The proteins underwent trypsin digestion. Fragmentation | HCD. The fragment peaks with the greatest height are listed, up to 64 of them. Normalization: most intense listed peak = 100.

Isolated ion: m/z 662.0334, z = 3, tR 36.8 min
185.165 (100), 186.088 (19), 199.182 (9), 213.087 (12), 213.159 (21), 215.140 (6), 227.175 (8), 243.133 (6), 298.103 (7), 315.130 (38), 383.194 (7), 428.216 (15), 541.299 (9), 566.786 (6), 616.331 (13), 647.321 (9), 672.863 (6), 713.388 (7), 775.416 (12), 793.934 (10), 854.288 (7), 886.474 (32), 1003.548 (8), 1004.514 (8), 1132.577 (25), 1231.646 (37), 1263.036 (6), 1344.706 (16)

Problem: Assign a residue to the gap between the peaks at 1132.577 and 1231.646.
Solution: The step is 99.069; valine (V) has residue mass 99.068 and matches it.

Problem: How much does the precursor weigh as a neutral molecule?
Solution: A neutral mass of 1983.078 Da follows from (m/z − 1.00728) × 3.

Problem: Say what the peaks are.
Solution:
- 647.321: y5
- 775.416: y6
- 1003.548: y8
- 1132.577: y9
- 566.786: y9 2+
- 1231.646: y10
- 616.331: y10 2+
- 1344.706: y11
- 672.863: y11 2+
- 793.934: y13 2+
- 886.474: y15 2+
- 213.159: b2
- 185.165: a2
- 186.088: internal GQ
- 199.182: internal II-CO
- 215.140: internal EI-CO
- 227.175: internal II
- 243.133: internal EI
- 315.130: internal GQE
- 428.216: internal IGQE

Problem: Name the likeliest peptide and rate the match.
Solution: VIGQEIIVEEVKEEIEK
Confidence in the match: 0.99

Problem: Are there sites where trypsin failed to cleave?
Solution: missed=1; after K12.

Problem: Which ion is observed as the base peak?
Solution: Ion a2 is the peak at m/z 185.165: the first 2 residues (VI), charge 1+, minus CO.